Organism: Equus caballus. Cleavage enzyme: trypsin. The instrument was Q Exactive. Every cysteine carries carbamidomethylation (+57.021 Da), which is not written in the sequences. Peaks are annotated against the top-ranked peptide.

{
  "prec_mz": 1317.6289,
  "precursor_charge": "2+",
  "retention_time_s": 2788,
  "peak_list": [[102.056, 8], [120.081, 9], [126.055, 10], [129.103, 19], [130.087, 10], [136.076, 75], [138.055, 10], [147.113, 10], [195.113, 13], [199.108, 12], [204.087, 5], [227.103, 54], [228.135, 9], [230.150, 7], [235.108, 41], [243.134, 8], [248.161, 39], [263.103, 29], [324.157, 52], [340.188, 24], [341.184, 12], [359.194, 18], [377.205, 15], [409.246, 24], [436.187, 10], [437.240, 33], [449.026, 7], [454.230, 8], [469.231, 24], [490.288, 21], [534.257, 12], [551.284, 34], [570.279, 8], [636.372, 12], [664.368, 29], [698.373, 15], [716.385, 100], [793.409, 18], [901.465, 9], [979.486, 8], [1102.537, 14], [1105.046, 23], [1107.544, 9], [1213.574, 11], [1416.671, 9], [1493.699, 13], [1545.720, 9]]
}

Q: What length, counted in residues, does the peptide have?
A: Number of residues: 22.

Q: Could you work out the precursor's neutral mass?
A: 2633.243 Da, where the mass equals 2 times (m/z − 1.00728).

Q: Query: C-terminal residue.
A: Lysine (K)

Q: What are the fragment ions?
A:
147.113,y1
248.161,y2
377.205,y3
490.288,y4
716.385,y6
901.465,y8
1102.537,y10
1416.671,y12
1545.720,y13
1105.046,y19 2+
263.103,b2
129.103,y1-H2O
130.087,y1-NH3
230.150,y2-H2O
359.194,y3-H2O
698.373,y6-H2O
1213.574,y11-NH3
235.108,a2
195.113,PP internal
199.108,PE-CO internal
227.103,PE internal
228.135,IN internal
243.134,EI internal
324.157,PPE internal
340.188,PEI internal
437.240,PPEI internal
454.230,PEIN internal
469.231,PELE internal
551.284,PPEIN internal
570.279,PELET internal
664.368,PPEINI internal
102.056,immonium E
120.081,immonium F
136.076,immonium Y

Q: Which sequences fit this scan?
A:
  DFYPPEINIEWQSNGQPELETK [almost certain, 99%]

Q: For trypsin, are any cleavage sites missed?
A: Zero missed sites.

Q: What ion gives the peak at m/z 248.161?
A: Ion y2 is the peak at m/z 248.161: the last 2 residues (TK), charge 1+.

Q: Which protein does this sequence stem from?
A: Immunoglobulin gamma 1 heavy chain constant region (IGHC1, Q95M34), residues 259 to 280; number of other genes with the same peptide: 1.